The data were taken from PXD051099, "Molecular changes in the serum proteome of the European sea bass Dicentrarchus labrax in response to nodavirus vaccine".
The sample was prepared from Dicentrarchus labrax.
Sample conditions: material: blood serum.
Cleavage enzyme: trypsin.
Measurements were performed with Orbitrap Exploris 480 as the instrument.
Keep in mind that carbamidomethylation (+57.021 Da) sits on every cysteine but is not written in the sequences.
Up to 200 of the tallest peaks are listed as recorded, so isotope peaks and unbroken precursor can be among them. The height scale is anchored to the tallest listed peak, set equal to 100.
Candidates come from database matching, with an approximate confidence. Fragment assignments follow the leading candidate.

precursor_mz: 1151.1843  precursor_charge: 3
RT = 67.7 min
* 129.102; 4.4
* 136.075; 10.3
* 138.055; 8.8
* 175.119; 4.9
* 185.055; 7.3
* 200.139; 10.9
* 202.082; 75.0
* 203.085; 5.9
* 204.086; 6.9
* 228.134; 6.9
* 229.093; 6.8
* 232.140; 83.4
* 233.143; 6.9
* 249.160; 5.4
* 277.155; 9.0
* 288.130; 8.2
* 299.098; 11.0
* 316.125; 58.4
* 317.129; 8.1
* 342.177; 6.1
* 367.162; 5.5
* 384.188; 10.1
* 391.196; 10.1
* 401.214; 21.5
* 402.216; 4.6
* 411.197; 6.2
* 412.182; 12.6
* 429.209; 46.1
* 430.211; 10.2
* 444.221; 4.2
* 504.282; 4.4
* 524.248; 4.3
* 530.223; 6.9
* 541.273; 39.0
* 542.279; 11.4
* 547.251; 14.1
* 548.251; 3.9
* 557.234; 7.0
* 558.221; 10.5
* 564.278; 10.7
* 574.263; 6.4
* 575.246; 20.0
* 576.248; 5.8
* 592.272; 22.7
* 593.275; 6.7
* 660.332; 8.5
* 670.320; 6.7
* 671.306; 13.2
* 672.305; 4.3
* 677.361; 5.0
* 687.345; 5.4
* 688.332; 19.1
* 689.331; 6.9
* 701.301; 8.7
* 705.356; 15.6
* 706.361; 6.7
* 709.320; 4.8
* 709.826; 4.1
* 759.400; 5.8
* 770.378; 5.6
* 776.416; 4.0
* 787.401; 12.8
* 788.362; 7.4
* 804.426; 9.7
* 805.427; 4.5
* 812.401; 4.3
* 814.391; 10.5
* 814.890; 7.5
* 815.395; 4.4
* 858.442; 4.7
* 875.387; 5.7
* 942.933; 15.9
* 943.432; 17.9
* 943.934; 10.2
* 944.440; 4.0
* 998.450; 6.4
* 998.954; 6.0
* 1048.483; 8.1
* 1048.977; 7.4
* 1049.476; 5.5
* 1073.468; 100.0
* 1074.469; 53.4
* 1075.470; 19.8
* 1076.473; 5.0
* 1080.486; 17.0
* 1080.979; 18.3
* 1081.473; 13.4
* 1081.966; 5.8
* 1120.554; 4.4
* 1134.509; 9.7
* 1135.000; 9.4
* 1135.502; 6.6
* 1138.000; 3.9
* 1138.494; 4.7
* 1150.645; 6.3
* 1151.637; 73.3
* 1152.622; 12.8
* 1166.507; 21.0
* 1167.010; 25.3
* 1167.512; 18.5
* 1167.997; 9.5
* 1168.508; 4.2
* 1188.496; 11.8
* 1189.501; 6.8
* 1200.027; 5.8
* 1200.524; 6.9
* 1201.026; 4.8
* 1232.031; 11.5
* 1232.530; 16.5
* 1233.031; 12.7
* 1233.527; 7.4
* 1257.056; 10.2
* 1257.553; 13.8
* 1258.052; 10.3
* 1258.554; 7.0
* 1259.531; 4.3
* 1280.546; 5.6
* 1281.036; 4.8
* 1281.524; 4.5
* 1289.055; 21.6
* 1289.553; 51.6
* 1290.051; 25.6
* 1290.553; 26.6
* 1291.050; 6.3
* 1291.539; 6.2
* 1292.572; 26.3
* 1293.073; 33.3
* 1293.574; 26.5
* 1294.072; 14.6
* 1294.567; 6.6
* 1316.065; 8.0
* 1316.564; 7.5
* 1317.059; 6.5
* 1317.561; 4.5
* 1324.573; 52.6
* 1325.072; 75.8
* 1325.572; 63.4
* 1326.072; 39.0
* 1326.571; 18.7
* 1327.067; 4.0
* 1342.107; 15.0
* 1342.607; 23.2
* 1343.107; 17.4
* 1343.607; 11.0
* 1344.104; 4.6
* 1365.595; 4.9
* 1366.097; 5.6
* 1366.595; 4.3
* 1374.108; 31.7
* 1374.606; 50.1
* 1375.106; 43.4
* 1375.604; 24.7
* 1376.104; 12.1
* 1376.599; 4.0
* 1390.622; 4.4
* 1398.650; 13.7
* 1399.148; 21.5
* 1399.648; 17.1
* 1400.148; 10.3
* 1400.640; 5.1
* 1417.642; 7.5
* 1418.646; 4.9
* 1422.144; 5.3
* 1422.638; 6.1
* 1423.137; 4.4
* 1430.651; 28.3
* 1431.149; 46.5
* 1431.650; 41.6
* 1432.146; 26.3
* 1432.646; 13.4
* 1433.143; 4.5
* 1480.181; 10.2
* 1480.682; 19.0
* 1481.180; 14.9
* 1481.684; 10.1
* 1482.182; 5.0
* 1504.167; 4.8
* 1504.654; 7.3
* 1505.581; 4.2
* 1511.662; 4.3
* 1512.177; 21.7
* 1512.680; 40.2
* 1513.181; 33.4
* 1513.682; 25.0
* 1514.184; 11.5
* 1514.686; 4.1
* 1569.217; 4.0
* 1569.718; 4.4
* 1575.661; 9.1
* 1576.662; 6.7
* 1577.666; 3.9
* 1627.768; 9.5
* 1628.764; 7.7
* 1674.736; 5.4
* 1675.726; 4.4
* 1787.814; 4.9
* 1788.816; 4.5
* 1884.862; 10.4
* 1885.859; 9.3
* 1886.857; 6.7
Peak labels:
136.075,imm Y
175.119,y(1)
185.055,b(2)-NH3
200.139,internal NL-CO
202.082,b(2)
203.085,b(2)+i
228.134,internal NL
229.093,internal NN
232.140,y(2)
233.143,y(2)+i
249.160,internal LY-CO
277.155,internal LY
288.130,a(3)
299.098,b(3)-NH3
316.125,b(3)
317.129,internal ANM
342.177,internal NNL
367.162,internal PPDG
391.196,internal NLY
401.214,a(4)
402.216,a(4)+i
411.197,b(4)-H2O
412.182,b(4)-NH3
429.209,b(4)
430.211,b(4)+i
444.221,y(4)
504.282,internal NLYL
524.248,y(5)-NH3
541.273,y(5)
542.279,y(5)+i
564.278,a(5)
574.263,b(5)-H2O
575.246,b(5)-NH3
576.248,b(5)-NH3+i
592.272,b(5)
593.275,b(5)+i
677.361,a(6)
687.345,b(6)-H2O
688.332,b(6)-NH3
689.331,b(6)-NH3+i
701.301,y(6)
705.356,b(6)
706.361,b(6)+i
709.320,y(13)²⁺
709.826,y(13)²⁺+i
787.401,b(7)-NH3
804.426,b(7)
805.427,b(7)+i
814.391,y(15)²⁺
814.890,y(15)²⁺+i
815.395,y(15)²⁺+2i
858.442,b(8)-NH3
942.933,y(17)²⁺
943.432,y(17)²⁺+i
943.934,y(17)²⁺+2i
944.440,y(17)²⁺+3i
998.450,y(18)-NH3²⁺
998.954,y(18)-NH3²⁺+i
1048.483,y(19)-CH4SO²⁺
1048.977,y(19)-CH4SO²⁺+i
1049.476,y(19)-CH4SO²⁺+2i
1073.468,y(10)
1074.469,y(10)+i
1075.470,y(10)+2i
1076.473,y(10)+3i
1080.486,y(19)²⁺
1080.979,y(19)²⁺+i
1081.473,y(19)²⁺+2i
1081.966,y(19)²⁺+3i
1120.554,b(10)
1134.509,y(21)-CH4SO²⁺
1138.000,y(20)²⁺
1138.494,y(20)²⁺+i
1166.507,y(21)²⁺
1167.010,y(21)²⁺+i
1167.512,y(21)²⁺+2i
1188.496,y(11)
1189.501,y(11)+i
1200.027,y(22)-CH4SO²⁺
1200.524,y(22)-CH4SO²⁺+i
1201.026,y(22)-CH4SO²⁺+2i
1232.031,y(22)²⁺
1232.530,y(22)²⁺+i
1233.031,y(22)²⁺+2i
1233.527,y(22)²⁺+3i
1257.056,y(23)-CH4SO²⁺
1257.553,y(23)-CH4SO²⁺+i
1258.052,y(23)-CH4SO²⁺+2i
1258.554,y(23)-CH4SO²⁺+3i
1280.546,y(23)-NH3²⁺
1289.055,y(23)²⁺
1289.553,y(12)
1290.553,y(12)+i
1292.572,y(24)-CH4SO²⁺
1293.073,y(24)-CH4SO²⁺+i
1293.574,y(24)-CH4SO²⁺+2i
1294.072,y(24)-CH4SO²⁺+3i
1316.065,y(24)-NH3²⁺
1316.564,y(24)-NH3²⁺+i
1317.059,y(24)-NH3²⁺+2i
1317.561,y(24)-NH3²⁺+3i
1324.573,y(24)²⁺
1325.072,y(24)²⁺+i
1325.572,y(24)²⁺+2i
1326.072,y(24)²⁺+3i
1342.107,y(25)-CH4SO²⁺
1342.607,y(25)-CH4SO²⁺+i
1343.107,y(25)-CH4SO²⁺+2i
1343.607,y(25)-CH4SO²⁺+3i
1365.595,y(25)-NH3²⁺
1366.097,y(25)-NH3²⁺+i
1366.595,y(25)-NH3²⁺+2i
1374.108,y(25)²⁺
1374.606,y(25)²⁺+i
1375.106,y(25)²⁺+2i
1375.604,y(25)²⁺+3i
1398.650,y(26)-CH4SO²⁺
1399.148,y(26)-CH4SO²⁺+i
1399.648,y(26)-CH4SO²⁺+2i
1400.148,y(26)-CH4SO²⁺+3i
1417.642,y(13)
1418.646,y(13)+i
1422.144,y(26)-NH3²⁺
1422.638,y(26)-NH3²⁺+i
1423.137,y(26)-NH3²⁺+2i
1430.651,y(26)²⁺
1431.149,y(26)²⁺+i
1431.650,y(26)²⁺+2i
1432.146,y(26)²⁺+3i
1480.181,y(27)-CH4SO²⁺
1480.682,y(27)-CH4SO²⁺+i
1481.180,y(27)-CH4SO²⁺+2i
1481.684,y(27)-CH4SO²⁺+3i
1512.177,y(27)²⁺
1512.680,y(27)²⁺+i
1513.181,y(27)²⁺+2i
1513.682,y(27)²⁺+3i
1627.768,y(15)
1628.764,y(15)+i
1787.814,y(16)
1788.816,y(16)+i
1884.862,y(17)
1885.859,y(17)+i
1886.857,y(17)+2i
Candidate peptides:
* SNNLYLVANMGDM[Oxidation]QPCPLKTDPTSSCPPDGR: 99%
PTMs: oxidation on M13
Molecular formula: C142H227N41O51S4
Theoretical neutral mass: 3450.5312 Da
Error: -0.1 ppm
Backbone bonds with an ion: 23 of 30
Species: Dicentrarchus labrax
Measured neutral mass: 3450.531 Da